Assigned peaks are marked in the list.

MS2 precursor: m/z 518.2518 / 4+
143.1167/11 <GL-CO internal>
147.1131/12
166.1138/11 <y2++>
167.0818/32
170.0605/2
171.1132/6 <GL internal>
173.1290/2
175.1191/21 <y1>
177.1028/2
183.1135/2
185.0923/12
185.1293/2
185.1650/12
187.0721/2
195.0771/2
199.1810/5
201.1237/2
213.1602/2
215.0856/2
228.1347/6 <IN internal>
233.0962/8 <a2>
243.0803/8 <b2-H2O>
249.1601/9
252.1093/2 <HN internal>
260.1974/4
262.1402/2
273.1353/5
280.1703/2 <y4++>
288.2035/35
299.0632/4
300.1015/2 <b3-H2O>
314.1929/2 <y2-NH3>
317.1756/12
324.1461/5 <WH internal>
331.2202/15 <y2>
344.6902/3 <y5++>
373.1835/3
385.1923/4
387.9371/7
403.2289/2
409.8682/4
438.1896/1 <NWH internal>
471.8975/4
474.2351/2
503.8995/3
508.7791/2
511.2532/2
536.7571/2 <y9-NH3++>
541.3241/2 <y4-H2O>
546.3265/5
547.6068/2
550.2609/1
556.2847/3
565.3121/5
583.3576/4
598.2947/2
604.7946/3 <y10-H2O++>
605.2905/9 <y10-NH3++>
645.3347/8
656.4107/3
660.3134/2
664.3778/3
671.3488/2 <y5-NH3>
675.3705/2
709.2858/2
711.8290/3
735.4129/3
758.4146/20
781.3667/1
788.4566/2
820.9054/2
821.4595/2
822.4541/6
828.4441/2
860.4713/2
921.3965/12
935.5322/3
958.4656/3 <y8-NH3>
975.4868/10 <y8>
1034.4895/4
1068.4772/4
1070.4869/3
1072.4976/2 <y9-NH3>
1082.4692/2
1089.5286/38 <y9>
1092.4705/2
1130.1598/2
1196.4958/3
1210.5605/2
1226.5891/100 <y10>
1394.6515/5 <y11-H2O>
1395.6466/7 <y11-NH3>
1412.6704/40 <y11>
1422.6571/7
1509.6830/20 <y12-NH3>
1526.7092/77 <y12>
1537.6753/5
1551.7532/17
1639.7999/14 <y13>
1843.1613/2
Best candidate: EMGLINWHNSAEEIDRR
Confidence in the match: 0.99
Chemical formula: C87H136N28O29S
Share of listed intensity explained: 56%
Bond coverage: 10 of 16
Observed mass: 2068.978 Da

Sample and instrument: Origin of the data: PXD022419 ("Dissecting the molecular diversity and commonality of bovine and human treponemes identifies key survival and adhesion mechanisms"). Sample details: organism: Treponema phagedenis; material: cell pellet. Peptides were generated by digestion with trypsin. Instrument of acquisition: Q Exactive.